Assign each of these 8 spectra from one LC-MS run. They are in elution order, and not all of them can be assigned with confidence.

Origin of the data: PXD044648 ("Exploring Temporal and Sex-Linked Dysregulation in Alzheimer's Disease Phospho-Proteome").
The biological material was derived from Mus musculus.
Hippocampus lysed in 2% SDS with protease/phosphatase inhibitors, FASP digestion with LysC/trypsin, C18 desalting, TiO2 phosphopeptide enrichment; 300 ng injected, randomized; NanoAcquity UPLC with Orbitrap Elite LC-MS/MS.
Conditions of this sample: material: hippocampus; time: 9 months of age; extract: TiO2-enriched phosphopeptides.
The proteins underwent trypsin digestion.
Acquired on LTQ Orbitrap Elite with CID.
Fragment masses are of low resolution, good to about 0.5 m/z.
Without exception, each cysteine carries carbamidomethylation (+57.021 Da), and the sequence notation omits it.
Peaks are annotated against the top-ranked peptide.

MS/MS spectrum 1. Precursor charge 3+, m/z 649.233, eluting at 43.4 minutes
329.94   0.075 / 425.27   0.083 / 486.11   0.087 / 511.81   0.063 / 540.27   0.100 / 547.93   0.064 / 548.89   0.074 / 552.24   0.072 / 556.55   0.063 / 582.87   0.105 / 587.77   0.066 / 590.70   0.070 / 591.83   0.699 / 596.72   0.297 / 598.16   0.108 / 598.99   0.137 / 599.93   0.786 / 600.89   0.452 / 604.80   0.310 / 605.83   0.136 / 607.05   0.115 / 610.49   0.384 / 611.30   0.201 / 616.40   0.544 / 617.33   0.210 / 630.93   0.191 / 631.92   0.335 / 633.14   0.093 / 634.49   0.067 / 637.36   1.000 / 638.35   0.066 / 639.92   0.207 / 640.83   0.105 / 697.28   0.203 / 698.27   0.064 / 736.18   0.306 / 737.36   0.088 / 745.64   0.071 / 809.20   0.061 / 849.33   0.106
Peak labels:
m/z 736.18: y6
m/z 849.33: y7
m/z 425.27: y7 2+
m/z 540.27: b9-H2O 2+
m/z 556.55: b10-H3PO4 2+
m/z 596.72: b10-H2O 2+
m/z 616.40: prec-H3PO4 3+
m/z 737.36: y6 isotope
Leading candidate: ESS(+79.97)ES(+79.97)TNTTIEDEDTK (very weak, 15%); ES(+79.97)SES(+79.97)TNTTIEDEDTK (very weak, 15%); ES(+79.97)S(+79.97)ESTNTTIEDEDTK (very weak, 10%); ESS(+79.97)EST(+79.97)NTTIEDEDTK (very weak, 5%)
The fragments leave the site open.

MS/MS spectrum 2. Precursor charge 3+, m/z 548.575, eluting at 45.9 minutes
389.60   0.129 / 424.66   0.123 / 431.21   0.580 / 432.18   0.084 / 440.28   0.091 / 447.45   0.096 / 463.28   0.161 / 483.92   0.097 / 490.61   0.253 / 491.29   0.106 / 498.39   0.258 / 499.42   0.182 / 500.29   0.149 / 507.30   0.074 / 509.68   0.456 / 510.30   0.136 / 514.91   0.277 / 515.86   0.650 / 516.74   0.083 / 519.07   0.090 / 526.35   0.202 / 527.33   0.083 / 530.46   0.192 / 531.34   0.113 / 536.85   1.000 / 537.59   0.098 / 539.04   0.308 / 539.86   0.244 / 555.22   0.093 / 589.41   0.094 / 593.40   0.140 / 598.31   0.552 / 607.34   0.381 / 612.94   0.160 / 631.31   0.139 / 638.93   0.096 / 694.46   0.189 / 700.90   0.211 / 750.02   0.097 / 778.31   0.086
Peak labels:
m/z 431.21: y4
m/z 631.31: y6
m/z 778.31: y7
m/z 389.60: y7 2+
m/z 440.28: y8 2+
m/z 483.92: y9 2+
m/z 638.93: y12 2+
m/z 507.30: b9 2+
m/z 607.34: b11 2+
m/z 526.35: y5-H2O
m/z 598.31: b11-H2O 2+
m/z 515.86: prec-H3PO4 3+
m/z 432.18: y4 isotope
m/z 527.33: y5-H2O isotope
Leading candidate: GET(+79.97)PVNSTM(+15.99)SIGQAR (moderate, 65%); GETPVNS(+79.97)TM(+15.99)SIGQAR (very weak, 25%)
The fragments leave the site open.
Protein match: Guanine nucleotide-binding protein G(I)/G(S)/G(O) subunit gamma-3 (Gng3, P63216) | Position in protein: 3-17

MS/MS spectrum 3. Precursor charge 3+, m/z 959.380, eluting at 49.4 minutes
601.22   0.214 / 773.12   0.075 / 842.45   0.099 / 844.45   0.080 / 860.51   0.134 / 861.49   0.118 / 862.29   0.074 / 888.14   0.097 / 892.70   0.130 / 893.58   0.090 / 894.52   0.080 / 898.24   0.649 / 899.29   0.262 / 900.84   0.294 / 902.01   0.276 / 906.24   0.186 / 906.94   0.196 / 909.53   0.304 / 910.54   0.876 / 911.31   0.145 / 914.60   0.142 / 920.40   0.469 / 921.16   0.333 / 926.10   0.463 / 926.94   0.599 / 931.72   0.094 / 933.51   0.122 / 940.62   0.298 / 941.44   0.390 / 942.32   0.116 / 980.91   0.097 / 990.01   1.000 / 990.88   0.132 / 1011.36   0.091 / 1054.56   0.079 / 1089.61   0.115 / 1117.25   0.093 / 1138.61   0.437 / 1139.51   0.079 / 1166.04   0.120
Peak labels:
m/z 773.12: y7
m/z 844.45: y8
m/z 941.44: y19 2+
m/z 990.01: y20 2+
m/z 1138.61: y23 2+
m/z 601.22: b6
m/z 909.53: b18 2+
m/z 860.51: b18-H3PO4 2+
m/z 898.24: b9 or y18 2+
m/z 926.94: prec-H3PO4 3+
Leading candidate: EAAEAEPAEPSS(+79.97)PAAEAEGASASSTSS(+79.97)PK (very weak, 35%); EAAEAEPAEPS(+79.97)SPAAEAEGASASSTSS(+79.97)PK (very weak, 10%); EAAEAEPAEPSS(+79.97)PAAEAEGASASSTS(+79.97)SPK (very weak, 10%); EAAEAEPAEPSS(+79.97)PAAEAEGASAS(+79.97)STSSPK (very weak, 5%)
The fragments leave the site open.

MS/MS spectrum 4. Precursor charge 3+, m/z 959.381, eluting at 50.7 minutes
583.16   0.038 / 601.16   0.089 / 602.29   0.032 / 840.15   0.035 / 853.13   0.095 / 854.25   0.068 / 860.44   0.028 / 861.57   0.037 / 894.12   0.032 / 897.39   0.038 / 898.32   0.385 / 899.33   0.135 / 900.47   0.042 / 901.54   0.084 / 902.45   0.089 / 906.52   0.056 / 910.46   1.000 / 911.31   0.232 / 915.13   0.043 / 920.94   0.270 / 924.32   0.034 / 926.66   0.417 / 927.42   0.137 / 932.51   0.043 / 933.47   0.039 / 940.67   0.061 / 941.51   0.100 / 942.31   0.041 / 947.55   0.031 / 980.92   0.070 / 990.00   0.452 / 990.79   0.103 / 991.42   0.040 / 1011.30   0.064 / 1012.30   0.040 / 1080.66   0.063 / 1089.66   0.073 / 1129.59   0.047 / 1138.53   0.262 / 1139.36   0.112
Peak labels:
m/z 853.13: y7
m/z 1011.30: y9
m/z 941.51: y19 2+
m/z 990.00: y20 2+
m/z 1138.53: y23 2+
m/z 601.16: b6
m/z 583.16: b6-H2O
m/z 926.66: prec-H3PO4 3+
m/z 602.29: b6 isotope
Leading candidate: EAAEAEPAEPSSPAAEAEGASAS(+79.97)STSS(+79.97)PK (very weak, 20%); EAAEAEPAEPSSPAAEAEGASASS(+79.97)TSS(+79.97)PK (very weak, 20%); EAAEAEPAEPSSPAAEAEGASASSTS(+79.97)S(+79.97)PK (very weak, 15%); EAAEAEPAEPSSPAAEAEGASASST(+79.97)SS(+79.97)PK (very weak, 10%)
The fragments leave the site open.

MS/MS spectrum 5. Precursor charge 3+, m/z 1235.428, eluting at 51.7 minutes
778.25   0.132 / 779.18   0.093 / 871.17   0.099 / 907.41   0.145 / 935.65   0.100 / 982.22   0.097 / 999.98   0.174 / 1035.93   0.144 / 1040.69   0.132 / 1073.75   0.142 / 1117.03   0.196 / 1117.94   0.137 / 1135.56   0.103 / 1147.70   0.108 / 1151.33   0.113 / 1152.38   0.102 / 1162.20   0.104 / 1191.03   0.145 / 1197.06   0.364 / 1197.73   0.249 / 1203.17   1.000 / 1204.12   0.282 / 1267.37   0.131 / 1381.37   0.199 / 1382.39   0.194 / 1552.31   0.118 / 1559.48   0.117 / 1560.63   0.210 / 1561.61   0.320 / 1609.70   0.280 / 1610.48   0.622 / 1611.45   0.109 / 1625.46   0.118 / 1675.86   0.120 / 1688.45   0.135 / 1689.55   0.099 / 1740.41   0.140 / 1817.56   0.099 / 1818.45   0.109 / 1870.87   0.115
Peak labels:
m/z 778.25: y6
m/z 907.41: y7
m/z 1151.33: y9
m/z 1381.37: y11
m/z 1625.46: y13
m/z 1740.41: y14
m/z 935.65: y15 2+
m/z 999.98: y16 2+
m/z 1609.70: y26 2+
m/z 1117.03: y27 3+
m/z 1162.20: b19 2+
m/z 1559.48: b13-H2O
m/z 1688.45: b14-H2O
m/z 1817.56: b15-H2O
m/z 1040.69: b17 2+ or y26-H3PO4 3+
m/z 1203.17: prec-H3PO4 3+
m/z 1382.39: y11 isotope
m/z 1818.45: b15-H2O isotope
Leading candidate: EPEMPGPREES(+79.97)EEEEEDDEDDDEEDEEEEK (strong, 90%)
Molecular formula: C141H207N34O79PS | Theoretical neutral mass: 3703.2684 Da | Protein match: Protein DEK (Dek, Q7TNV0) | Position in protein: 23-52

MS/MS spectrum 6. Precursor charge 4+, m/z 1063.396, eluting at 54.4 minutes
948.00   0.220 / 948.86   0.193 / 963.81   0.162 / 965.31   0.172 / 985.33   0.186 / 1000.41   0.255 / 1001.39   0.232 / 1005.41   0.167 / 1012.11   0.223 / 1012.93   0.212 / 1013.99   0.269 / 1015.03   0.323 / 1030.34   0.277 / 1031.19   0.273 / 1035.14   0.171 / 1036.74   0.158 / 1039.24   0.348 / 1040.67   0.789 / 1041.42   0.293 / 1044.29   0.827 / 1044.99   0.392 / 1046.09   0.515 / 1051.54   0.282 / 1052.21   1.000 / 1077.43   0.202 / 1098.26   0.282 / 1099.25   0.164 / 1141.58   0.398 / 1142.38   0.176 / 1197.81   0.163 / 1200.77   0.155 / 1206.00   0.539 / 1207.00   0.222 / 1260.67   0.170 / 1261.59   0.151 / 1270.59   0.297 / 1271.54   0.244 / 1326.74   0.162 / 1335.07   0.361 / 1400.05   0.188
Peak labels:
m/z 948.00: y15 2+
m/z 1141.58: y18 2+
m/z 1206.00: y19 2+
m/z 1270.59: y20 2+
m/z 1335.07: y21 2+
m/z 1098.26: b10
m/z 985.33: b17 2+
m/z 1260.67: b21 2+
m/z 1000.41: b10-H3PO4
m/z 1039.24: prec-H3PO4 4+
m/z 1099.25: b10 isotope
Leading candidate: SAAGS(+79.97)EKEEEPEEEEEEEEEYDEEEEEEDDDRPPK (very weak, 30%); S(+79.97)AAGSEKEEEPEEEEEEEEEYDEEEEEEDDDRPPK (very weak, 25%)
The fragments leave the site open.

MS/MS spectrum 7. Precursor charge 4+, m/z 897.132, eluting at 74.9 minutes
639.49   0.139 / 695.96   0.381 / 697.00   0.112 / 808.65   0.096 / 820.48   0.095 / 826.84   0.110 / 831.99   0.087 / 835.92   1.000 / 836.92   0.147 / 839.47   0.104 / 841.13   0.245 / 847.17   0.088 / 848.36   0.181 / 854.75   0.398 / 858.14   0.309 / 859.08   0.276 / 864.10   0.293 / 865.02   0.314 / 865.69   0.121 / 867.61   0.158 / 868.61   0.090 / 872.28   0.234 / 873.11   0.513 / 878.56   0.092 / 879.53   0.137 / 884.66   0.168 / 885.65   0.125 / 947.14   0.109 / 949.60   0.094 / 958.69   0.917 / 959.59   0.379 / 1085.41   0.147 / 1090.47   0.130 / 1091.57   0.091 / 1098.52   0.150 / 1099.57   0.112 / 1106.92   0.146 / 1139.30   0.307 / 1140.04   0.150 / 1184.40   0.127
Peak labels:
m/z 847.17: y7
m/z 835.92: y14 2+
m/z 1098.52: y19 2+
m/z 639.49: b12 2+
m/z 695.96: b13 2+
m/z 958.69: b18 2+
m/z 949.60: b18-H2O 2+
m/z 873.11: prec-H3PO4 4+
Leading candidate: M(+15.99)LPHAPGVQMQAIPEDAIPEES(+79.97)GDEDEEDPDK (weak, 55%); MLPHAPGVQM(+15.99)QAIPEDAIPEES(+79.97)GDEDEEDPDK (very weak, 35%)
The fragments leave the site open.
Protein match: Histone deacetylase 1 (Hdac1, O09106) | Position in protein: 372-403

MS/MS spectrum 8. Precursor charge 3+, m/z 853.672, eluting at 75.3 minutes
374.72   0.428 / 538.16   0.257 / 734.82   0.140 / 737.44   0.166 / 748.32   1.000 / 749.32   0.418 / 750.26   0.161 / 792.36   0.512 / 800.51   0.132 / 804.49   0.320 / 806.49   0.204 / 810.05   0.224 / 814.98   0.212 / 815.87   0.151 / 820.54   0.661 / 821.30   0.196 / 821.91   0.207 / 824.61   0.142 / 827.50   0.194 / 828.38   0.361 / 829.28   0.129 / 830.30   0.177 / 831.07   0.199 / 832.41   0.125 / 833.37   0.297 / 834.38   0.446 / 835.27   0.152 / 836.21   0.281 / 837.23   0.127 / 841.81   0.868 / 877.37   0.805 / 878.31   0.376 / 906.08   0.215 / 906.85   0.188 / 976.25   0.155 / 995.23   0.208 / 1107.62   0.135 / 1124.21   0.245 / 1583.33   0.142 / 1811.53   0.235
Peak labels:
m/z 538.16: y4
m/z 748.32: y6
m/z 374.72: y6 2+
m/z 877.37: y7
m/z 995.23: b8
m/z 1124.21: b9
m/z 734.82: b12 2+
m/z 1583.33: b13
m/z 792.36: b13 2+
m/z 841.81: b14 2+
m/z 1811.53: b15
m/z 906.08: b16-H3PO4 2+ or b15 2+
m/z 820.54: prec-H3PO4 3+
m/z 749.32: y6 isotope
m/z 878.31: y7 isotope
Leading candidate: EPLS(+79.97)DEDEEDNDDVEPISEFR (strong, 90%)
Molecular formula: C102H152N25O50P | Theoretical neutral mass: 2557.9857 Da | Protein match: Methylosome subunit pICln (Clns1a, Q923F1) | Position in protein: 97-117